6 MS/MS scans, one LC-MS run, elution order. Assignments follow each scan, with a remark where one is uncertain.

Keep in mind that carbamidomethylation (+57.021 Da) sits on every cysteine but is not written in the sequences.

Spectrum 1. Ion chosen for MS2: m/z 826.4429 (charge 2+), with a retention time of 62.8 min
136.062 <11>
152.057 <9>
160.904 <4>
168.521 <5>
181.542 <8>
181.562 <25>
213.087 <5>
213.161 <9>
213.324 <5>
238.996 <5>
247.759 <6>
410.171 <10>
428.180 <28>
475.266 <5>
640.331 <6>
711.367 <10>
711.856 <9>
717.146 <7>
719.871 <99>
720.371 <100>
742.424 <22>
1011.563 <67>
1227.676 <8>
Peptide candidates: no confident match

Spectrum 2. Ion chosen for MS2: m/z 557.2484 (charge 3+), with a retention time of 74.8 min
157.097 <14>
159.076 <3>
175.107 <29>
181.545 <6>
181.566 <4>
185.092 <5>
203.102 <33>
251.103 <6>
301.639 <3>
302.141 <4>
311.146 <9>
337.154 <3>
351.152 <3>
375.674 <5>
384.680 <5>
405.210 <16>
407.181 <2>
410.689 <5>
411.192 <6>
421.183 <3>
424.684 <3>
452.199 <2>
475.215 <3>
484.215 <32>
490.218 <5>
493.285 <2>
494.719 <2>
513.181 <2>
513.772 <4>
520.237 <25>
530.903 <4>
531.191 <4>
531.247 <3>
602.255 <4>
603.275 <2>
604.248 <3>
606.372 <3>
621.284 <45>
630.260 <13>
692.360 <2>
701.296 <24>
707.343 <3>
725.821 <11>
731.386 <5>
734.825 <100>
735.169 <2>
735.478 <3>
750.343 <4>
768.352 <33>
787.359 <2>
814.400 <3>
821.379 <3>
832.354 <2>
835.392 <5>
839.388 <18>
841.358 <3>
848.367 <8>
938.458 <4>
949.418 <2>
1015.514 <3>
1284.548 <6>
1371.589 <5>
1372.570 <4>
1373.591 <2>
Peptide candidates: no peptide assigned

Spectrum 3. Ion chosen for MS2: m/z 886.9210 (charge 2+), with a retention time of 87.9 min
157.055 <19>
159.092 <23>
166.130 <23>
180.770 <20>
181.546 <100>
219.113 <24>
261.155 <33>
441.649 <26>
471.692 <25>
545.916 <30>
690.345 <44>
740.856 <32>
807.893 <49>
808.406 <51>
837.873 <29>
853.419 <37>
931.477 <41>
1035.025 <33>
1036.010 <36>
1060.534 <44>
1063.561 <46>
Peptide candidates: unknown

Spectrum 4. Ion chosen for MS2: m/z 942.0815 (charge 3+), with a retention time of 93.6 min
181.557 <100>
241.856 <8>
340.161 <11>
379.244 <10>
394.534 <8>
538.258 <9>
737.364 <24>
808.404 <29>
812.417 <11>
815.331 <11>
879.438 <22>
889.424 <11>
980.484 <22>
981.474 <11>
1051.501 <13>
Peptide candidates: no peptide assigned

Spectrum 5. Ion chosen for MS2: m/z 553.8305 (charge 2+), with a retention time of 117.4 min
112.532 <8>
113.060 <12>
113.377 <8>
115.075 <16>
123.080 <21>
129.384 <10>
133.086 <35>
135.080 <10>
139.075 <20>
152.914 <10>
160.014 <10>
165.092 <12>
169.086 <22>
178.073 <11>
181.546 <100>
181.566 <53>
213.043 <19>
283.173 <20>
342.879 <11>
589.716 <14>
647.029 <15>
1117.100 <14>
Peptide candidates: unidentified

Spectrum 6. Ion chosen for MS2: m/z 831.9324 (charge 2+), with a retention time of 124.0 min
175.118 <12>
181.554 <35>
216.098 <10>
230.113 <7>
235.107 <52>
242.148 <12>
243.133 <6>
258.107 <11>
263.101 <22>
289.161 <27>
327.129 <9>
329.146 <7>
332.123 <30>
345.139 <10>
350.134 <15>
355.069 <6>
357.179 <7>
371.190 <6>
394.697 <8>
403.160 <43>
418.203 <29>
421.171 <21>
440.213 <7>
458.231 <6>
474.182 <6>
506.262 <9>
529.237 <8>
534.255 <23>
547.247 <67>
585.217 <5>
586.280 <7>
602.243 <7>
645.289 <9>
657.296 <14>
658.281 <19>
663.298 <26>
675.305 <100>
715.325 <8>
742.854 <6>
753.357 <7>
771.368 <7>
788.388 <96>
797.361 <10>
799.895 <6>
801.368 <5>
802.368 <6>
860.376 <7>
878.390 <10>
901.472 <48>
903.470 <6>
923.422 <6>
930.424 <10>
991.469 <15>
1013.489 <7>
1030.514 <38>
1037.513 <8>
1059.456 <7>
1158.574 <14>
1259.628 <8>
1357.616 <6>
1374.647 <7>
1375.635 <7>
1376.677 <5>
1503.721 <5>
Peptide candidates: unknown
Some peaks fit a peptide that may have been co-isolated: DFSALESQLQDTQELLQEENR, 3+, precursor 831.73. Ions: y1 175.118, b2 263.101, y2 289.161, b3 350.134, y3 418.203, b4 421.171, b5 534.255, y4 547.247, b6 663.298, y5 675.305, y6 788.388, b8 878.390, y7 901.472, b9 991.469, y8 1030.514, y9 1158.574, y10 1259.628, y11 1374.647

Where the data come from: The sample was prepared from Mus musculus. Conditions of this sample: strain: immortalized bone-marrow-derived macrophages (iBMDM); material: cells; genotype: wild type; treatment: Pam3CSK4 priming then transfected Kdo2-lipid A (double stimulation); time: 6 h priming then 24 h transfection. The digesting enzyme was trypsin. The instrument in this experiment was LTQ Orbitrap Elite; ions were fragmented by HCD.